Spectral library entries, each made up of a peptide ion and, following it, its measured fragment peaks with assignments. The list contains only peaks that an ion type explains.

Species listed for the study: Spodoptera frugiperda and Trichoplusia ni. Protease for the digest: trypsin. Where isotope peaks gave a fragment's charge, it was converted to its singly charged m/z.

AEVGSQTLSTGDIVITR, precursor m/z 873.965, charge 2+
• 173.092 (Intensität 8) (a2)
• 201.087 (Intensität 31) (b2)
• 389.251 (Intensität 7) (y3)
• 601.407 (Intensität 29) (y5)
• 773.445 (Intensität 28) (y7)
• 961.534 (Intensität 100) (y9)
• 1074.617 (Intensität 56) (y10)
• 1175.655 (Intensität 83) (y11)
• 1303.714 (Intensität 11) (y12)
• 1447.766 (Intensität 21) (y14)
Probability correct: 99%

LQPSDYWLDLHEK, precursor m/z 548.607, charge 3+
• 136.076 (Intensität 13) (imm Y)
• 147.113 (Intensität 12) (y1)
• 157.097 (Intensität 13) (int(PS-CO))
• 159.092 (Intensität 27) (imm W)
• 185.092 (Intensität 18) (int(PS))
• 225.124 (Intensität 33) (b2-NH3)
• 242.150 (Intensität 47) (b2)
• 251.151 (Intensität 19) (int(LH))
• 258.144 (Intensität 14) (y2-H2O)
• 276.157 (Intensität 8) (y2)
• 300.120 (Intensität 41) (int(PSD))
• 413.215 (Intensität 30) (y3)
• 463.183 (Intensität 21) (int(PSDY))
• 526.298 (Intensität 31) (y4)
• 641.325 (Intensität 62) (y5)
• 754.413 (Intensität 73) (y6)
• 940.485 (Intensität 46) (y7)
• 1103.550 (Intensität 24) (y8)
• 1218.589 (Intensität 41) (y9)
• 1305.605 (Intensität 66) (y10)
• 1402.663 (Intensität 100) (y11)
Probability correct: 99%

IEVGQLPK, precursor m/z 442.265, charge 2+
• 129.103 (Intensität 4) (y1-H2O)
• 147.113 (Intensität 6) (y1)
• 186.088 (Intensität 10) (int(GQ))
• 201.123 (Intensität 2) (int(EV-CO))
• 211.144 (Intensität 2) (int(LP))
• 215.139 (Intensität 66) (a2)
• 226.155 (Intensität 10) (y2-H2O)
• 229.119 (Intensität 2) (int(EV))
• 243.134 (Intensität 45) (b2)
• 244.166 (Intensität 73) (y2)
• 285.156 (Intensität 42) (int(VGQ))
• 299.172 (Intensität 5) (int(GQL))
• 357.250 (Intensität 18) (y3)
• 398.241 (Intensität 9) (int(VGQL))
• 414.199 (Intensität 10) (int(EVGQ))
• 467.296 (Intensität 2) (y4-H2O)
• 468.287 (Intensität 2) (y4-NH3)
• 485.306 (Intensität 3) (y4)
• 499.289 (Intensität 4) (a5)
• 509.274 (Intensität 3) (b5-H2O)
• 510.260 (Intensität 2) (b5-NH3)
• 525.305 (Intensität 2) (y5-NH3)
• 527.284 (Intensität 9) (b5)
• 542.330 (Intensität 37) (y5)
• 624.374 (Intensität 2) (y6-NH3)
• 641.399 (Intensität 100) (y6)
• 752.431 (Intensität 13) (y7-H2O)
• 770.442 (Intensität 62) (y7)
Probability correct: 99%

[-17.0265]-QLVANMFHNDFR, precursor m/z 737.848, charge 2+
• 175.119 (Intensität 10) (y1)
• 186.087 (Intensität 8) (int(AN))
• 197.128 (Intensität 3) (a2)
• 285.155 (Intensität 10) (int(VAN))
• 296.196 (Intensität 14) (a3)
• 317.129 (Intensität 2) (int(ANM))
• 322.188 (Intensität 100) (y2)
• 324.193 (Intensität 46) (b3)
• 367.135 (Intensität 3) (int(HND))
• 395.228 (Intensität 17) (b4)
• 437.213 (Intensität 6) (y3)
• 509.272 (Intensität 24) (b5)
• 514.206 (Intensität 6) (int(FHND))
• 551.258 (Intensität 31) (y4)
• 625.797 (Intensität 3) (y10(2+))
• 640.312 (Intensität 35) (b6)
• 671.288 (Intensität 6) (y5-NH3)
• 688.316 (Intensität 59) (y5)
• 818.359 (Intensität 2) (y6-NH3)
• 835.383 (Intensität 68) (y6)
• 924.444 (Intensität 5) (b8)
• 966.424 (Intensität 44) (y7)
• 1063.443 (Intensität 6) (y8-NH3)
• 1080.468 (Intensität 47) (y8)
• 1134.473 (Intensität 8) (y9-NH3)
• 1151.500 (Intensität 70) (y9)
• 1153.518 (Intensität 31) (b10)
• 1474.692 (Intensität 41) (parent)
Probability correct: 99%

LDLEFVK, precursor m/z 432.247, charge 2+
• 120.081 (Intensität 6) (imm F)
• 129.102 (Intensität 14) (y1-H2O)
• 130.086 (Intensität 10) (y1-NH3)
• 147.113 (Intensität 31) (y1)
• 201.123 (Intensität 40) (a2)
• 215.140 (Intensität 3) (int(LE-CO))
• 219.149 (Intensität 9) (int(FV-CO))
• 229.118 (Intensität 40) (b2)
• 243.134 (Intensität 27) (int(LE))
• 246.182 (Intensität 27) (y2)
• 247.145 (Intensität 3) (int(FV))
• 249.124 (Intensität 3) (int(EF-CO))
• 277.118 (Intensität 9) (int(EF))
• 358.160 (Intensität 49) (int(DLE))
• 390.203 (Intensität 24) (int(LEF))
• 393.249 (Intensität 37) (y3)
• 504.282 (Intensität 4) (y4-H2O)
• 505.227 (Intensität 23) (int(DLEF))
• 522.293 (Intensität 20) (y4)
• 635.378 (Intensität 59) (y5)
• 750.403 (Intensität 100) (y6)
Probability correct: 99%

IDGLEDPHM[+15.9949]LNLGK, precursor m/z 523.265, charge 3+
• 129.102 (Intensität 16) (y1-H2O)
• 147.113 (Intensität 18) (y1)
• 173.057 (Intensität 5) (int(DG))
• 201.124 (Intensität 21) (a2)
• 204.134 (Intensität 16) (y2)
• 229.118 (Intensität 16) (b2)
• 286.140 (Intensität 21) (b3)
• 414.723 (Intensität 9) (y7(2+))
• 691.385 (Intensität 6) (y6)
• 861.491 (Intensität 7) (y8-CH4SO)
• 925.493 (Intensität 100) (y8)
• 1339.672 (Intensität 25) (y12)
• 1454.694 (Intensität 34) (y13)
Probability correct: 99%